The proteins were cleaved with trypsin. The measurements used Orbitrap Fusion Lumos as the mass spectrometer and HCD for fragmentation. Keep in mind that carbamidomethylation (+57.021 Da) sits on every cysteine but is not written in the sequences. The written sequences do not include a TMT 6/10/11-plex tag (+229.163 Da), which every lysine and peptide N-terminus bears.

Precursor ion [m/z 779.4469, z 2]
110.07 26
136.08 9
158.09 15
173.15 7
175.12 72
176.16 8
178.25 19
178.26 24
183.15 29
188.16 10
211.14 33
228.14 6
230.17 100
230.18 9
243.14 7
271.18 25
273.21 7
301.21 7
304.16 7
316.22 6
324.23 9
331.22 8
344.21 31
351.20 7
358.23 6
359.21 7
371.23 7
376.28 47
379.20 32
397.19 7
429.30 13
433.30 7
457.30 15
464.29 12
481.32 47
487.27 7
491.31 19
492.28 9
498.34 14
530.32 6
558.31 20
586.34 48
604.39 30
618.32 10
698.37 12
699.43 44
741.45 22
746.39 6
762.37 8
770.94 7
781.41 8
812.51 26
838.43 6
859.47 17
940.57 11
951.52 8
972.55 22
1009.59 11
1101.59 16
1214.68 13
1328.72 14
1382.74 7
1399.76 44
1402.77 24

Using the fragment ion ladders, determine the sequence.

The uncharged mass of the precursor at m/z 779.4469 (2+) is 1556.879 Da.

y series, reading in from the C-terminus, initial value water plus a proton (19.018):
y1 175.12: +156.10 = R
y2 304.16: +129.04 = E
y ion 618.32: +314.16 = an open gap
y ion 746.39: +128.07 = Q
y ion 859.47: +113.08 = L/I
y ion 972.55: +113.08 = L/I
y ion 1101.59: +129.04 = E
y ion 1214.68: +113.09 = L/I
End of the y ladder to MH+: 343.21 = N with the terminal +229.16

b series, N-terminal end first, starting from the mass of a proton (1.007):
b1 344.21: +343.20 = N with the terminal +229.16
b2 457.30: +113.09 = L/I
b3 586.34: +129.04 = E
b4 699.43: +113.09 = L/I
b5 812.51: +113.08 = L/I
b6 940.57: +128.06 = Q

Partial sequence: NLELLQ<gap 314.16>ER. I and L are not distinguished.

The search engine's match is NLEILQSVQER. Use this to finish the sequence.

Gap 314.16 -> SVQ (314.159)
Whole peptide: calculated 1556.873 Da, measured 1556.879.

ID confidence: confident, 99%
Fragment assignments: 175.12 y(1), 304.16 y(2), 618.32 y(5), 746.39 y(6), 859.47 y(7), 972.55 y(8), 1101.59 y(9), 1214.68 y(10), 344.21 b(1), 457.30 b(2), 586.34 b(3), 699.43 b(4), 812.51 b(5), 940.57 b(6), 158.09 y(1)-NH3, 1009.59 b(7)-H2O, 316.22 a(1), 429.30 a(2), 770.94 prec-NH3²⁺, 230.17 whole tag
Apparently also in the isolation window: EAGAM(ox)GM(ox)GISLDSLHIDK [z=3] - 376.28 y(1), 487.27 b(3), 491.31 y(2), 558.31 b(4), 604.39 y(3), 741.45 y(4), 762.37 b(6)